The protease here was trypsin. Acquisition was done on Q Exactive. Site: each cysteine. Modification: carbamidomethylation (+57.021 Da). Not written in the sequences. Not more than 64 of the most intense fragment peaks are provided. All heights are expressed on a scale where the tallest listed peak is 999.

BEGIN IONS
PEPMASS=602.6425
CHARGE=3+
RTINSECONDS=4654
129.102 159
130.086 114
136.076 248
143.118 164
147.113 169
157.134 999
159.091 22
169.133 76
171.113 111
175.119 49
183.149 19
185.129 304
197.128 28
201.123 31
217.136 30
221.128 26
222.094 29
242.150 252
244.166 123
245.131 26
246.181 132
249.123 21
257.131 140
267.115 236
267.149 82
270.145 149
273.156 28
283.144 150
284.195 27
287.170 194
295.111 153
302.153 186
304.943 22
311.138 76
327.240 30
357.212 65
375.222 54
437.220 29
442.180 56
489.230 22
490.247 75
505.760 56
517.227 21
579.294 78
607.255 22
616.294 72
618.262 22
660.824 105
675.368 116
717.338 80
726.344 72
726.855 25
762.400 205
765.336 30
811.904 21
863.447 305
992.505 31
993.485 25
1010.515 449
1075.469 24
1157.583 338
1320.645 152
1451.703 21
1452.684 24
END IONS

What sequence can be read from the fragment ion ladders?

Precursor record: m/z 602.6425 | charge 3+ | neutral mass 1804.906 Da.

y ions: C-terminus first, starting mass water plus a proton (19.018):
y1 147.113: +128.095 = K
y2 246.181: +99.068 = V
y3 375.222: +129.041 = E
y4 490.247: +115.025 = D
y6 675.368: +185.121 = possibly G + K (order not shown)
y7 762.400: +87.032 = S
y8 863.447: +101.047 = T
y9 1010.515: +147.068 = F
y10 1157.583: +147.068 = F
y11 1320.645: +163.062 = Y
Spacing between the final y ion and MH+: 485.27 = a gap, not read here

From a start of one proton (1.007), the b ions read from the N-terminal end:
b2 185.129: +184.122 = possibly A + L/I (order not shown)
b3 242.150: +57.021 = G

From b 242.150, y 1320.645 and the neutral mass: 244.13 = possibly F + P, or L/I + M (order not shown)

Result: <184.122>G<244.13>YFFTS<185.121>DEVK, incomplete where a mass is shown.

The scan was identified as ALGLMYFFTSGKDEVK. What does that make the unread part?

Gap 184.122 -> AL (184.121)
Gap 244.13 -> LM (244.125)
Gap 185.121 -> GK (185.116)
Peptide mass: 1804.907 Da (calculated).

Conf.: 0.99
Peaks accounted for: 147.113 -> y1, 246.181 -> y2, 375.222 -> y3, 490.247 -> y4, 675.368 -> y6, 762.400 -> y7, 863.447 -> y8, 1010.515 -> y9, 505.760 -> y9²⁺, 1157.583 -> y10, 579.294 -> y10²⁺, 1320.645 -> y11, 660.824 -> y11²⁺, 726.344 -> y12²⁺, 185.129 -> b2, 242.150 -> b3, 129.102 -> y1-H2O, 130.086 -> y1-NH3, 357.212 -> y3-H2O, 992.505 -> y9-H2O, 993.485 -> y9-NH3, 717.338 -> y12-H2O²⁺, 157.134 -> a2, 143.118 -> internal LG-CO, 171.113 -> internal LG, 217.136 -> internal LM-CO, 221.128 -> internal FT-CO, 245.131 -> internal LM, 249.123 -> internal FT, 267.115 -> internal MY-CO, 273.156 -> internal SGK, 283.144 -> internal YF-CO, 284.195 -> internal LGL, 295.111 -> internal MY, 302.153 -> internal GLM, 311.138 -> internal YF, 442.180 -> internal MYF, 136.076 -> immonium Y